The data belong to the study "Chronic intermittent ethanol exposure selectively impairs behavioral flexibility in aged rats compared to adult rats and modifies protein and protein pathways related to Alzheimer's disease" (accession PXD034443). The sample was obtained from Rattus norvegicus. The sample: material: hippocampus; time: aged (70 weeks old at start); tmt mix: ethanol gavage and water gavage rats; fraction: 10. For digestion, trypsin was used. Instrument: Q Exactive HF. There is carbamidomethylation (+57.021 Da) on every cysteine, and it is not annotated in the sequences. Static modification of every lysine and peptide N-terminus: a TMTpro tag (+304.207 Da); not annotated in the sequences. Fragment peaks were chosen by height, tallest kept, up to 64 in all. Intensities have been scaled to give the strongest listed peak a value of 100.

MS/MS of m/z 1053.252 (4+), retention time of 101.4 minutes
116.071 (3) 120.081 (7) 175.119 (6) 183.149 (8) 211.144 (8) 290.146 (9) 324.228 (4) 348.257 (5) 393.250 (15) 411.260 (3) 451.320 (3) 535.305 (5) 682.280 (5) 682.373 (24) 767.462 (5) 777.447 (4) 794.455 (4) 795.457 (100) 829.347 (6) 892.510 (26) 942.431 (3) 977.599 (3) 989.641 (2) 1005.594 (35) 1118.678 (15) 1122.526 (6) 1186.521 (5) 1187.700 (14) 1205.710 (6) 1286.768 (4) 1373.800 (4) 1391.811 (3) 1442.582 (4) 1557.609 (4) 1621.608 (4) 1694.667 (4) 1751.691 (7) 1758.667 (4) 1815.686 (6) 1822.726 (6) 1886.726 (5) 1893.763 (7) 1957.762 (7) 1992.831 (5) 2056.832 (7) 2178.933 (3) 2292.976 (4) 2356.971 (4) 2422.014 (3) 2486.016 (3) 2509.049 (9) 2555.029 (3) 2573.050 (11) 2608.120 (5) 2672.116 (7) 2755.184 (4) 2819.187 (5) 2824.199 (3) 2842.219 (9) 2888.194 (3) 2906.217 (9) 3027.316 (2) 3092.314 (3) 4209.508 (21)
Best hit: TEFLPLLSVSFVSENSVVAAGHDCCPM[+15.9949]LFNYDDR (99%)
Modified residues: oxidation on M27; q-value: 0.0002; Source protein: Actin-related protein 2/3 complex subunit 1A (Arpc1a, Q99PD4); Location: 244-277; Measured neutral mass: 4208.979 Da; Residues the ladder does not order: T1-E2, N15-V17, D23-C25, P26-M27, N30-D32
Peak assignments:
116.071 (3)(?) 120.081 (7)(Imm-F) 175.119 (6)(y1) 183.149 (8)(int LP-CO) 211.144 (8)(int LP) 290.146 (9)(y2) 324.228 (4)(int LPL) 348.257 (5)(?) 393.250 (15)(?) 411.260 (3)(int PLLS) 451.320 (3)(?) 535.305 (5)(b2) 682.280 (5)(y5) 682.373 (24)(b3) 767.462 (5)(a4) 777.447 (4)(b4-H2O) 794.455 (4)(?) 795.457 (100)(b4) 829.347 (6)(y6) 892.510 (26)(b5) 942.431 (3)(y7) 977.599 (3)(a6) 989.641 (2)(?) 1005.594 (35)(b6) 1118.678 (15)(b7) 1122.526 (6)(y9-CH4SO) 1186.521 (5)(y9) 1187.700 (14)(b8-H2O) 1205.710 (6)(b8) 1286.768 (4)(b9-H2O) 1373.800 (4)(b10-H2O) 1391.811 (3)(b10) 1442.582 (4)(y11-CH4SO) 1557.609 (4)(y12-CH4SO) 1621.608 (4)(y12) 1694.667 (4)(y13-CH4SO) 1751.691 (7)(y14-CH4SO) 1758.667 (4)(y13) 1815.686 (6)(y14) 1822.726 (6)(y15-CH4SO) 1886.726 (5)(y15) 1893.763 (7)(y16-CH4SO) 1957.762 (7)(y16) 1992.831 (5)(y17-CH4SO) 2056.832 (7)(y17) 2178.933 (3)(y19-CH4SO) 2292.976 (4)(y20-CH4SO) 2356.971 (4)(y20) 2422.014 (3)(y21-CH4SO) 2486.016 (3)(y21) 2509.049 (9)(y22-CH4SO) 2555.029 (3)(y22-H2O) 2573.050 (11)(y22) 2608.120 (5)(y23-CH4SO) 2672.116 (7)(y23) 2755.184 (4)(y24-CH4SO) 2819.187 (5)(y24) 2824.199 (3)(?) 2842.219 (9)(y25-CH4SO) 2888.194 (3)(y25-H2O) 2906.217 (9)(y25) 3027.316 (2)(?) 3092.314 (3)(y27) 4209.508 (21)(?)